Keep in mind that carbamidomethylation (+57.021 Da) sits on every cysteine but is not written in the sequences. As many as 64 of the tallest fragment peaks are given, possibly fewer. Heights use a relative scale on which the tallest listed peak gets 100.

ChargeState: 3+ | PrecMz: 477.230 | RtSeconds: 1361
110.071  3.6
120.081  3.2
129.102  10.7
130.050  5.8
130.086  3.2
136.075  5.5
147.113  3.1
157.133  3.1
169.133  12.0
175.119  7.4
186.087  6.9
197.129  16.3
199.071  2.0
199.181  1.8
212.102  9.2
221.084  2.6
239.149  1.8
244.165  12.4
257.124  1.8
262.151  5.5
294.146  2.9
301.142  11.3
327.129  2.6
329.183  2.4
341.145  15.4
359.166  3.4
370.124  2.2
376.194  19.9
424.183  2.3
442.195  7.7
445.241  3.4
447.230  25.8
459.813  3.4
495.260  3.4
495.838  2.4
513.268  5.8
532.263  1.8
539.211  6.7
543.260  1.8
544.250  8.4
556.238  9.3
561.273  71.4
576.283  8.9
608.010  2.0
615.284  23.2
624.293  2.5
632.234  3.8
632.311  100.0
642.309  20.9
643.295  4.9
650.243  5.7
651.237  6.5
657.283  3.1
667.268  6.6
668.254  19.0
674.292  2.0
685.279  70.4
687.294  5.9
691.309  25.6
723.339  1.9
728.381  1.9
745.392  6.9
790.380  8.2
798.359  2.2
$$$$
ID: PNETNEIANANSR, strong
PTMs: none; Chemical formula: C56H92N20O24; Protein match: Large ribosomal subunit protein eL19 (RPL19, P84098); Taxon: Homo sapiens
Interpreted peaks: y_1 +R = 175.119, y_2 +S = 262.151, y_3 +N = 376.194, y_4 +A = 447.230, y_5 +N = 561.273, y_6 +A = 632.311, y_7 +I = 745.392, b_2 +PN = 212.102, b_3 +E = 341.145, b_4 +T = 442.195, b_5 +N = 556.238, b_6 +E = 685.279, b_7 +I = 798.359, y_3-NH3 = 359.166, y_5-H2O = 543.260, y_5-NH3 = 544.250, y_6-NH3 = 615.284, b_4-H2O = 424.183, b_5-NH3 = 539.211, b_6-H2O = 667.268, b_6-NH3 = 668.254, a_6 = 657.283, internal-AN = 186.087, internal-ANA = 257.124

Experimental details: Species: Homo sapiens. The spectra were recorded with HCD fragmentation.